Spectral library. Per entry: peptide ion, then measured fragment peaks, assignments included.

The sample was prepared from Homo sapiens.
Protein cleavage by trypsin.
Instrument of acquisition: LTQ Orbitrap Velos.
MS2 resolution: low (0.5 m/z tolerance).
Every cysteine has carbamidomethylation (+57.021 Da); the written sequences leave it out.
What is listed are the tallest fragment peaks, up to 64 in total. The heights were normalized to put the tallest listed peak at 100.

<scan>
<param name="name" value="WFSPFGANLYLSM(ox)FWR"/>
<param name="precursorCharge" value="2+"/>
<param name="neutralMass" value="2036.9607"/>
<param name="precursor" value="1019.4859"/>
<mz_array>391.37 421.39 488.43 508.36 557.42 591.55 600.59 652.31 655.52 656.29 678.54 703.95 742.52 743.51 768.97 777.91 791.65 793.59 809.83 810.69 844.36 853.10 853.83 855.55 856.64 923.85 954.59 955.74 956.81 978.85 985.23 988.29 989.77 991.91 1036.47 1067.52 1088.21 1127.44 1131.68 1132.76 1165.88 1166.81 1181.78 1182.68 1184.92 1245.82 1246.79 1247.87 1296.86 1297.91 1309.92 1316.75 1317.85 1367.04 1368.02 1373.85 1374.98 1521.06 1521.98 1618.02 1618.97 1619.93 1705.14 1706.07</mz_array>
<intensity_array>5 9 5 7 7 6 8 5 6 7 14 6 31 11 9 12 13 9 100 16 17 40 50 41 21 9 68 46 10 8 36 14 9 9 11 15 11 10 18 22 7 8 16 6 6 25 15 6 9 7 11 13 8 9 16 28 17 8 6 24 20 6 14 11</intensity_array>
<ann>"" "b(3)" "" "y(3)" "y(8)-H2O^2" "" "" "" "y(4)" "" "y(11)-H2O^2" "" "y(5)" "y(5) isotope" "" "" "" "b(7)" "y(13)^2" "" "" "y(14)^2" "" "y(6)" "y(6) isotope" "" "" "" "" "" "" "" "" "" "" "" "" "" "y(8)" "" "b(10)-H2O" "b(10)-NH3" "" "" "" "y(9)" "y(9) isotope" "" "b(11)" "b(11) isotope" "" "y(10)" "y(10) isotope" "" "" "y(11)" "y(11) isotope" "" "" "y(13)" "y(13) isotope" "" "" ""</ann>
</scan>
Confidence in the match: 0.99

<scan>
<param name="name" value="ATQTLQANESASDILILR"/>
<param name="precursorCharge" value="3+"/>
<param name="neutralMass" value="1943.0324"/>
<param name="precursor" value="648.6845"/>
<mz_array>186.15 199.10 244.09 249.25 288.25 290.31 313.44 339.04 357.30 401.42 402.26 403.23 404.25 405.23 462.39 479.48 497.31 513.50 514.38 515.40 540.56 549.45 550.41 604.34 607.63 612.38 613.47 616.02 619.51 622.03 659.40 677.35 697.74 706.67 714.61 715.72 742.58 751.27 763.73 772.31 772.94 811.22 822.25 828.10 829.41 830.69 858.78 879.78 880.65 885.69 900.60 902.59 953.62 957.45 969.61 974.87 987.65 988.70 1026.56 1029.63 1044.61 1102.85 1116.64 1317.66</mz_array>
<intensity_array>4 4 9 4 16 4 4 4 4 52 10 5 4 5 6 9 32 14 71 31 13 27 15 13 12 12 20 16 20 20 13 12 14 18 16 87 42 14 18 71 24 16 14 10 100 20 15 7 9 25 18 5 4 6 6 5 11 5 4 7 4 4 4 11</intensity_array>
<ann>"" "" "" "" "y(2)" "" "" "" "" "y(3)" "" "" "" "" "" "b(9)^2" "b(5)-H2O or y(4)-NH3" "" "y(4)" "" "" "b(11)-H2O^2" "" "" "" "" "" "y(11)^2" "" "" "b(13)^2" "" "" "" "b(7)" "y(13)^2" "y(6)" "" "" "y(14)^2 or b(15)^2" "" "" "" "" "y(7) or b(16)^2" "" "" "" "" "b(17)^2" "y(8)" "" "" "b(9)" "y(9)-H2O" "" "y(9)" "y(9) isotope" "b(10)-H2O" "" "b(10)" "" "y(10)" "b(13)"</ann>
</scan>
Confidence in the match: 0.99

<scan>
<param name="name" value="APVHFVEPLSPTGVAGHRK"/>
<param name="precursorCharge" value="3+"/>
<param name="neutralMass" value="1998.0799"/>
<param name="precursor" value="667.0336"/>
<mz_array>195.13 226.28 243.18 261.22 390.42 407.41 439.31 461.52 476.99 479.36 480.37 512.40 547.61 560.61 561.80 562.56 568.43 578.45 590.12 598.50 618.66 626.42 637.54 642.88 674.99 680.28 681.26 691.68 711.71 724.88 744.83 745.67 761.49 777.70 778.75 802.75 804.77 805.66 833.35 858.06 866.89 867.60 876.76 877.86 883.82 907.81 955.05 955.73 957.14 963.96 964.75 974.71 991.79 1005.78 1009.94 1091.80 1122.71 1178.75 1235.87 1236.87 1349.06 1349.99 1447.95 1449.03</mz_array>
<intensity_array>3 2 3 3 2 2 4 2 4 8 7 11 4 4 9 8 4 6 7 10 20 8 10 31 9 23 9 6 18 10 10 7 5 10 5 5 10 7 5 6 21 8 8 4 5 5 4 5 4 100 55 4 3 3 2 3 5 3 5 2 2 2 4 3</intensity_array>
<ann>"" "" "" "" "" "" "b(8)^2" "" "" "y(4)-H2O" "" "" "" "" "y(11)^2" "" "y(5)" "" "" "" "b(18)^3" "" "" "" "y(13)^2" "" "" "" "" "y(14)^2" "" "" "" "" "" "" "" "" "" "" "y(16)^2" "" "" "" "" "" "" "" "" "" "" "" "" "" "" "" "y(11)" "" "" "" "" "" "y(14)" "y(14) isotope"</ann>
</scan>
Confidence in the match: 0.98

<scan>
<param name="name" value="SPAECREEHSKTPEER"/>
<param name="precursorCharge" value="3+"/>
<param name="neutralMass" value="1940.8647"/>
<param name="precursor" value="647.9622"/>
<mz_array>198.18 199.16 216.20 226.11 259.19 262.21 269.22 295.22 304.24 313.31 319.29 321.23 338.32 355.29 356.27 370.23 373.28 383.31 388.31 406.34 456.38 476.34 483.31 492.43 501.32 503.34 520.31 530.30 532.33 534.56 586.46 587.33 604.43 612.41 613.35 614.38 615.71 619.39 656.82 676.07 680.21 689.11 695.54 699.15 707.15 759.50 760.54 771.01 779.71 780.60 811.17 820.21 830.40 835.00 844.16 846.51 847.57 871.66 879.71 880.54 959.54 960.50 1096.56 1097.57</mz_array>
<intensity_array>14 17 17 17 13 72 14 14 81 31 17 14 22 20 100 17 58 14 17 14 16 22 26 28 29 29 36 91 29 24 36 67 62 66 88 59 61 38 19 14 15 26 24 15 14 36 14 13 54 18 27 62 31 26 25 44 24 16 43 16 27 16 26 13</intensity_array>
<ann>"" "" "" "" "" "" "" "" "y(2)" "" "" "" "" "" "" "" "" "" "" "" "" "" "" "y(8)^2" "" "" "y(12)^3" "y(4)" "" "" "" "" "" "" "" "" "" "y(15)^3" "" "" "" "" "" "" "b(12)^2" "y(6)" "y(6) isotope" "" "y(12)^2" "" "b(14)-H2O^2" "b(14)^2" "b(7)" "" "y(13)^2" "y(7)" "y(7) isotope" "" "y(14)^2" "" "b(8)" "b(8) isotope" "b(9)" "b(9) isotope"</ann>
</scan>
Confidence in the match: 0.99